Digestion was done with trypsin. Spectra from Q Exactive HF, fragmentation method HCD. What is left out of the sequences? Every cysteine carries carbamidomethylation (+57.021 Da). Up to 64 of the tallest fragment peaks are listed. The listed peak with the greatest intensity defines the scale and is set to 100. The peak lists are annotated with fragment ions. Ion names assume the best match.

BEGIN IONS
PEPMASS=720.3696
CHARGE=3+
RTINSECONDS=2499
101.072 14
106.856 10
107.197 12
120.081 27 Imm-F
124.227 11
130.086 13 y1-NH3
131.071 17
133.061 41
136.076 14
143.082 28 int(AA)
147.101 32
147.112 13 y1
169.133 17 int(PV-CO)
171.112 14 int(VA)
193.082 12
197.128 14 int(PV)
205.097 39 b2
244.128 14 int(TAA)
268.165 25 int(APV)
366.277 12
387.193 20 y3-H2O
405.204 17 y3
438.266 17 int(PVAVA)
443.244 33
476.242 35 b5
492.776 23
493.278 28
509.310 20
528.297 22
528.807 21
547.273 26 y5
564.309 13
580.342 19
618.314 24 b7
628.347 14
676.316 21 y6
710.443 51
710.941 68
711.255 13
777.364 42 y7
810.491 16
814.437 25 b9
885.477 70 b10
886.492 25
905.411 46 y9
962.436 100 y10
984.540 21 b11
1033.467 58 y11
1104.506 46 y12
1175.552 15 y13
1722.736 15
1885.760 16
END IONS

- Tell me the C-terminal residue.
  K (lysine).

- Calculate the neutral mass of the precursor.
  Evaluating 3 × (m/z − 1.00728) gives 2158.087 Da.

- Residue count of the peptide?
  The peptide has 24 residues.

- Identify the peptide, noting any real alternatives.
  1. FGVTAAAPVAVAAAGGATEAAEEK: almost certain, 99%

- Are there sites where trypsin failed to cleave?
  No site was missed.

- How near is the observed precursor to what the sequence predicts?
  The expected m/z is 720.3708, making the error -1.7 ppm.